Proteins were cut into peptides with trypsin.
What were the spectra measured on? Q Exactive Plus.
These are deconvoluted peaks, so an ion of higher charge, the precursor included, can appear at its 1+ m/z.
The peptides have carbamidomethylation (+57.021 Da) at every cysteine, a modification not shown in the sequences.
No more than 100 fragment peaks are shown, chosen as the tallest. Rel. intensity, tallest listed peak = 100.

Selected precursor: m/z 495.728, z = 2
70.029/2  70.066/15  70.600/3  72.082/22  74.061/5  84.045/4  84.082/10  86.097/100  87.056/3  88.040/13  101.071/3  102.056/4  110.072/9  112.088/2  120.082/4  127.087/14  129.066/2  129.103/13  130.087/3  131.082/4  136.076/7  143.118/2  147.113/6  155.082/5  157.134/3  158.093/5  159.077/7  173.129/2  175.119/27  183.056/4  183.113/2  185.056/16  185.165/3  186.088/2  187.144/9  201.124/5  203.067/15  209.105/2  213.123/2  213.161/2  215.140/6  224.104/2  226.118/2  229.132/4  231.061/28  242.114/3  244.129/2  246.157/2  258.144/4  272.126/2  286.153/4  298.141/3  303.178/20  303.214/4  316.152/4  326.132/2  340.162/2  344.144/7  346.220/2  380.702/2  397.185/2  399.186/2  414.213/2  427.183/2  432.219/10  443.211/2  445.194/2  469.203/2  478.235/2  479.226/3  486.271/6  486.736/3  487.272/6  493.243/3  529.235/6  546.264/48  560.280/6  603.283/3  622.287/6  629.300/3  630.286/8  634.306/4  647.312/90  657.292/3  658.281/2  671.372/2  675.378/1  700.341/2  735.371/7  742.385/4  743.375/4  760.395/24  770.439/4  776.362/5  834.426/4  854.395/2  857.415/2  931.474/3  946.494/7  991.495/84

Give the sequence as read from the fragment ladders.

Neutral precursor mass: 989.441 Da, from m/z 495.728 at charge 2+.

The y series goes from the C-terminus, and its starting value is water plus a proton (19.018):
y1 175.119: +156.101 = R
y2 303.178: +128.059 = Q
y3 432.219: +129.041 = E
y4 546.264: +114.045 = N
y5 647.312: +101.048 = T
y6 760.395: +113.083 = L/I
How far from the last y ion to MH+? 230.05 = a gap consistent with D + D

b ions read from the N-terminal end; the starting point is a proton (1.007):
b2 231.061: +230.054 = a gap consistent with D + D
b3 344.144: +113.083 = L/I
b4 445.194: +101.050 = T

So far the sequence reads {230.054}LTNEQR, with masses in place of the unread parts. L stands for leucine or isoleucine, which have the same mass.

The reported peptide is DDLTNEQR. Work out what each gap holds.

The gap of 230.054 is DD, calculated 230.054.
Its calculated mass is 989.441 Da, and the precursor gives 989.441.

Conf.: 99%
Peak labels:
immonium T: 74.061
immonium E-H2O: 84.045
immonium L/I: 86.097
immonium N: 87.056
a1: 88.040
immonium Q: 101.071
immonium E: 102.056
immonium R-NH3: 112.088
y1-NH3: 158.093
y1: 175.119
LT-CO internal: 187.144
a2: 203.067
LT internal: 215.140
b2: 231.061
y2-NH3: 286.153
y2: 303.178
a3: 316.152
b3-H2O: 326.132
b3: 344.144
y6^2+: 380.702
y3-H2O: 414.213
b4-H2O: 427.183
y3: 432.219
b4: 445.194
y4-NH3: 529.235
y4: 546.264
y5-H2O: 629.300
y5-NH3: 630.286
y5: 647.312
y6-H2O: 742.385
y6-NH3: 743.375
y6: 760.395
y7-H2O: 857.415